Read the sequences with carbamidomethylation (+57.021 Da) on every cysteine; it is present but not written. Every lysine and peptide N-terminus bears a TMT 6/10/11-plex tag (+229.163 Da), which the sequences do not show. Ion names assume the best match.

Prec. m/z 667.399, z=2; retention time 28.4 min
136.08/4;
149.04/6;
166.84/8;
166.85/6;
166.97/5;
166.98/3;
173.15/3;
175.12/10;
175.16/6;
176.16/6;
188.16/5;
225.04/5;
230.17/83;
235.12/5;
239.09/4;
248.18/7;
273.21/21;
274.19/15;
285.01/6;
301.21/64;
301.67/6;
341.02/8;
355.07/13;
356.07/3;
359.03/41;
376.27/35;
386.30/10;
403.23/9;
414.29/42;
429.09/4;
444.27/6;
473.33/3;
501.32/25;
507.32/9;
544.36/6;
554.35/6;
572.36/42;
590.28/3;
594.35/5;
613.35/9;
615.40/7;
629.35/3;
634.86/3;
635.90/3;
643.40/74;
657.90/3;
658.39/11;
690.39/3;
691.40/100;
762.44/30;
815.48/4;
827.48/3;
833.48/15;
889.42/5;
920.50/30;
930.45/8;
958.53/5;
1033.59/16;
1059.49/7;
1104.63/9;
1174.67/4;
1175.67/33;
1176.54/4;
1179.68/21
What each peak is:
cleaved tag 230.17
a1 273.21
b1 301.21
y1 376.27
a2 386.30
b2 414.29
a3 473.33
b3 501.32
y2 507.32
a4 544.36
b4-H2O 554.35
b4 572.36
y3 594.35
a5 615.40
b5 643.40
p-H2O²⁺ 658.39
y4 691.40
y5 762.44
b7 827.48
y6 833.48
y7 920.50
b8 958.53
y8 1033.59
Proposed peptides:
  ALSAAPSMK, 99%
Modified residues: only the fixed ones
Chemical formula: C53[13C]8H106N12[15N]2O16S
Theoretical neutral mass: 1332.7841 Da
Share of listed intensity explained: 67%
Bond coverage: 8 of 8
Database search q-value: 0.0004
Specificity: one end was not made by the enzyme
Stretches of unproven order: none

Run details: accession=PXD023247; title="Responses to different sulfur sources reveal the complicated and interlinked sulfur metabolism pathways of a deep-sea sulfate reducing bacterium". Sample: Oceanidesulfovibrio marinus. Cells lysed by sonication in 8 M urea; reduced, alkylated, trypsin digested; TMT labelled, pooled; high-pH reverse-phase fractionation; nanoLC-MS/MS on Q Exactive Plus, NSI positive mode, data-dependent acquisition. Conditions of this sample: run type: fraction series; strain: CS1; material: cells. Peptides were generated by digestion with trypsin. Peptides were fragmented with HCD and the spectra were recorded on Q Exactive Plus.